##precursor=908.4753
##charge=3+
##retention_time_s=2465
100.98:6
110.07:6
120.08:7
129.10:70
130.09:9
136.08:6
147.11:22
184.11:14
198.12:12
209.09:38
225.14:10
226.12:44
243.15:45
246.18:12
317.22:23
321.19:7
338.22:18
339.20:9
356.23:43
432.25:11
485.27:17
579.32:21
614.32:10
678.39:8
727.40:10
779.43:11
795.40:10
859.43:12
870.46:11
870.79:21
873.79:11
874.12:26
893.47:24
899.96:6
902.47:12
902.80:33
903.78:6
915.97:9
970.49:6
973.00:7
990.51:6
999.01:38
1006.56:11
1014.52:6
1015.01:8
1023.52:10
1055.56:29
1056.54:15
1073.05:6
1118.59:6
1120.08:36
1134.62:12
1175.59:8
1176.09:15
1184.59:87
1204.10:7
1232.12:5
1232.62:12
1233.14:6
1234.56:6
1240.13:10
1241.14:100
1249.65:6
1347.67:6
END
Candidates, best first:
* NKLEELGYRLEEDQLNTVFDAVK, probability 0.99
Modifications: none; Mass error: +8.3 ppm; Matched intensity: 83%; Protein's organism: Nitratidesulfovibrio vulgaris; Order not shown by the fragments: Y8-E12
What each peak is:
120.08  imm. F
129.10  y1-H2O
130.09  y1-NH3
136.08  imm. Y
147.11  y1
225.14  b2-H2O
226.12  b2-NH3
243.15  b2
246.18  y2
317.22  y3
338.22  b3-H2O
339.20  b3-NH3
356.23  b3
432.25  y4
485.27  b4
579.32  y5
614.32  b5
678.39  y6
727.40  b6
779.43  y7
795.40  b13++
859.43  b14++
870.46  y22+++
870.79  y22+++ isotope
893.47  y8
902.47  p-H2O+++
902.80  p-NH3+++
915.97  b15++
970.49  y16++
973.00  b16++
999.01  y17++
1006.56  y9
1014.52  b17-H2O++
1015.01  b17-H2O++ isotope
1023.52  b17++
1055.56  y18++
1073.05  b18++
1120.08  y19++
1134.62  y10
1175.59  y20-H2O++
1176.09  y20-NH3++
1184.59  y20++
1204.10  b20++
1232.12  y21-H2O++
1232.62  y11-NH3
1241.14  y21++
1249.65  y11

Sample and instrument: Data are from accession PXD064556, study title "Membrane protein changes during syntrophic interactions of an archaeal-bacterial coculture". Species listed for the study: Nitratidesulfovibrio vulgaris str. Hildenborough and Methanococcus maripaludis S2. The sample: material: whole cells; medium: CCMA medium, anaerobic, 37 °C; time: stationary phase. Cleaved with trypsin. The instrument was Orbitrap Exploris 480, and the fragmentation method was HCD.